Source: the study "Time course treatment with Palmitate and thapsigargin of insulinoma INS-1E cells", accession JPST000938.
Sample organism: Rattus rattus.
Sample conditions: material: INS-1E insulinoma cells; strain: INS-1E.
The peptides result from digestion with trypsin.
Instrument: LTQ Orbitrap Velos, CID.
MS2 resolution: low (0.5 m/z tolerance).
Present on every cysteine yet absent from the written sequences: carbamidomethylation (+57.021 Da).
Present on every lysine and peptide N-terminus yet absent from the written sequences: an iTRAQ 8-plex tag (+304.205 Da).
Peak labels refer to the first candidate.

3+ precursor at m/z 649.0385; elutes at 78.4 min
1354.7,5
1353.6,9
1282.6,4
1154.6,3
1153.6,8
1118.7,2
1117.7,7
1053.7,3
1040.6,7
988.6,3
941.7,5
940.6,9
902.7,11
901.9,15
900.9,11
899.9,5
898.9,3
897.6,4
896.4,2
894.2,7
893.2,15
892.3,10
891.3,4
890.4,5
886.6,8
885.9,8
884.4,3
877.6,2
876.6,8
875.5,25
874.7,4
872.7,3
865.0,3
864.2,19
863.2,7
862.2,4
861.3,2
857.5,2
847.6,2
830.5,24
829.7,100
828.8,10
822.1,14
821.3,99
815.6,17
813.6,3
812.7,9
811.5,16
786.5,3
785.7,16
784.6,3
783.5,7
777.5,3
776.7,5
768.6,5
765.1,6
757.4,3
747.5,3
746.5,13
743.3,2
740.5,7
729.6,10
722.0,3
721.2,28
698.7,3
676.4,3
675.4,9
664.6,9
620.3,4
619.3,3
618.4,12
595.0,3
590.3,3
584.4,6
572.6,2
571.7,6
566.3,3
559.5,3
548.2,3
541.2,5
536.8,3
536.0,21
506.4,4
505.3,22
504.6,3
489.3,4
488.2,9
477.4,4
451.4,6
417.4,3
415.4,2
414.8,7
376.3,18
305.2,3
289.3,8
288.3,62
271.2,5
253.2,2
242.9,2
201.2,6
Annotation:
- 288.3: y2 +LR
- 417.4: y3 +E
- 488.2: y4 +A
- 757.4: y6 +LR
- 414.8: y7^2 +A
- 536.0: y9^2 +LE
- 664.6: y12^2 +GAE
- 721.2: y13^2 +L
- 785.7: y14^2 +E
- 376.3: b1 +A
- 505.3: b2 +E
- 618.4: b3 +L
- 675.4: b4 +G
- 746.5: b5 +A
- 875.5: b6 +E
- 988.6: b7 +L
- 1117.7: b8 +E
- 729.6: b11^2 +ALR
- 765.1: b12^2 +A
- 829.7: b13^2 +E
- 811.5: y7-NH3
- 940.6: y8-NH3
- 857.5: b6-H2O
- 821.3: b13-NH3^2
- 477.4: a2
- 489.3: y4 isotope
- 506.4: b2 isotope
- 619.3: b3 isotope
- 676.4: b4 isotope
- 747.5: b5 isotope
- 812.7: y7-NH3 isotope
- 876.6: b6 isotope
- 941.7: y8-NH3 isotope
- 1118.7: b8 isotope
Top candidate: AELGAELEALRAELR [firm]
Error: -0.5 ppm | Explained intensity: 59% | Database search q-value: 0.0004 | Source protein: Protein FAM246A-like (LOC120095536, A0A8I6AW96) | Residues: 132-146 | Precursor neutral mass: 1944.094 Da